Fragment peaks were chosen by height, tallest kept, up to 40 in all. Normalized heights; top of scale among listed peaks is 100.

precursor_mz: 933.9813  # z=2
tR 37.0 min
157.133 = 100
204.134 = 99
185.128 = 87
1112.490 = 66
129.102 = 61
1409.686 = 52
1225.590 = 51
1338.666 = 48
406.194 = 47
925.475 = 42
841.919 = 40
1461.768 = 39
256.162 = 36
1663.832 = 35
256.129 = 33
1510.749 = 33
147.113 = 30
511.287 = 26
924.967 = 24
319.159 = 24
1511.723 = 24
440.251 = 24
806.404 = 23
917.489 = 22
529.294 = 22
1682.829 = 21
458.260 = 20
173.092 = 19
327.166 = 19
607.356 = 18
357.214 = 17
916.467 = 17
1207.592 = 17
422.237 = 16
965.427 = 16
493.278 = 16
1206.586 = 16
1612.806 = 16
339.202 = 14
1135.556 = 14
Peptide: AIATTALIFRNSSDSDGK - very high
Theoretical neutral mass: 1865.9483 Da
Precursor mass error: -0.1 ppm
Cleavages seen: 12 of 17
Observed mass: 1865.948 Da
Annotated peaks: 129.102 [y_1-H2O], 147.113 [y_1], 157.133 [a_2], 173.092 [int. AT], 185.128 [b_2], 204.134 [y_2], 256.162 [b_3], 319.159 [y_3], 339.202 [b_4-H2O], 357.214 [b_4], 406.194 [y_4], 440.251 [b_5-H2O], 458.260 [b_5], 511.287 [b_6-H2O], 529.294 [b_6], 806.404 [y_15(2+)], 841.919 [y_16(2+)], 924.967 [precursor-H2O(2+)], 925.475 [precursor-NH3(2+)], 965.427 [y_9], 1112.490 [y_10], 1225.590 [y_11], 1338.666 [y_12], 1409.686 [y_13], 1461.768 [b_14], 1510.749 [y_14], 1663.832 [b_16], 1682.829 [y_16]

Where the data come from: Conditions of this sample: run type: standard. Which fragmentation method? HCD. The peptides are synthetic standards.